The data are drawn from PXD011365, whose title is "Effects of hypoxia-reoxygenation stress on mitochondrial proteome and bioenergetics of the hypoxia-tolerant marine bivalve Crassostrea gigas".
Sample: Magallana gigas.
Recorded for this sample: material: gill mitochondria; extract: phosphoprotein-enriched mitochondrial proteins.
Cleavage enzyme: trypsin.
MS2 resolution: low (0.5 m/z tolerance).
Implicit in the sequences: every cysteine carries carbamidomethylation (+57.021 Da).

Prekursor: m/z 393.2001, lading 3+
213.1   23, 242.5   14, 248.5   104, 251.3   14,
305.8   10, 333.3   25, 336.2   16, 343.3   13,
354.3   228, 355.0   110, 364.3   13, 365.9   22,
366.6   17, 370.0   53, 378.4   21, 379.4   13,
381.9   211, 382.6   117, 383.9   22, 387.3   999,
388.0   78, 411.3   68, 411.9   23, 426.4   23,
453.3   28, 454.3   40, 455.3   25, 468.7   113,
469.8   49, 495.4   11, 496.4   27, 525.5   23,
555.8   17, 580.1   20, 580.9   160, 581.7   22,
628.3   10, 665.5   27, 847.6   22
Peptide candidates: {"QIDNPDYKGK": 0.99}
Mods: none; Calculated mass: 1176.5775 Da; Precursor mass error: +0.8 ppm; Intensity explained: 57%
What each peak is:
213.1   23 unassigned, 242.5   14 unassigned, 248.5   104 y4++, 251.3   14 unassigned,
305.8   10 unassigned, 333.3   25 b6-H2O++, 336.2   16 unassigned, 343.3   13 unassigned,
354.3   228 y6++, 355.0   110 unassigned, 364.3   13 unassigned, 365.9   22 unassigned,
366.6   17 unassigned, 370.0   53 unassigned, 378.4   21 unassigned, 379.4   13 unassigned,
381.9   211 unassigned, 382.6   117 unassigned, 383.9   22 unassigned, 387.3   999 precursor-H2O+++,
388.0   78 unassigned, 411.3   68 y7++, 411.9   23 unassigned, 426.4   23 unassigned,
453.3   28 b4-H2O+, 454.3   40 b4-NH3+, 455.3   25 unassigned, 468.7   113 y8++,
469.8   49 unassigned, 495.4   11 unassigned, 496.4   27 unassigned, 525.5   23 y9++,
555.8   17 unassigned, 580.1   20 unassigned, 580.9   160 unassigned, 581.7   22 unassigned,
628.3   10 unassigned, 665.5   27 unassigned, 847.6   22 unassigned